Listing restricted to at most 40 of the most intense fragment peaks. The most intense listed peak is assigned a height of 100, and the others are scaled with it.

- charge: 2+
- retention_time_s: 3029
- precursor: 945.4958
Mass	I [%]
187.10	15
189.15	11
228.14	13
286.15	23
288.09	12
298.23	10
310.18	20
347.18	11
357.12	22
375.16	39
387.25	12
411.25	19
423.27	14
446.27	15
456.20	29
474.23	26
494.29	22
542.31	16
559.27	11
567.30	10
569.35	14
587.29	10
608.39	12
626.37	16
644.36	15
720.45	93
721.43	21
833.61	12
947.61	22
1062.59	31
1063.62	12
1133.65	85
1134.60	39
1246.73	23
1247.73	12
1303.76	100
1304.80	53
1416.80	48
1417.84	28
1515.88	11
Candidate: STGEVLGIADNLPEALYK (secure, 99%)
Modifications: none
Formula: C84H136N20O29
Monoisotopic mass: 1888.9782 Da
Explained intensity: 88%
Bonds covered: 13 of 17
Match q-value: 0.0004
Organism: Ruminiclostridium cellulolyticum
Interpreted peaks: 189.15 [b2], 228.14 [b3-H2O], 310.18 [y2], 347.18 [a4], 357.12 [b4-H2O], 375.16 [b4], 423.27 [y3], 446.27 [a5], 456.20 [b5-H2O], 474.23 [b5], 494.29 [y4], 559.27 [a6], 567.30 [y10(2+)], 569.35 [b6-H2O], 587.29 [b6], 626.37 [b7-H2O], 644.36 [b7], 720.45 [y6], 721.43 [y6+i], 833.61 [y7], 947.61 [y8], 1062.59 [y9], 1063.62 [y9+i], 1133.65 [y10], 1134.60 [y10+i], 1246.73 [y11], 1247.73 [y11+i], 1303.76 [y12], 1304.80 [y12+i], 1416.80 [y13], 1417.84 [y13+i], 1515.88 [y14]

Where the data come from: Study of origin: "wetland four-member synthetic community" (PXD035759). Sample conditions: organism: Ruminiclostridium cellulolyticum + Desulfovibrio vulgaris + Methanospirillum hungatei + Methanosaeta concilii; strain: H10 + Hildenborough + JF-1 + GP6; material: cells (quad-culture cell pellet); medium: modified VM medium with 10 g/L cellulose. Protease for the digest: trypsin. Which instrument and fragmentation? LTQ Orbitrap Elite and HCD. The fragment scans are low resolution (about ±0.5 m/z).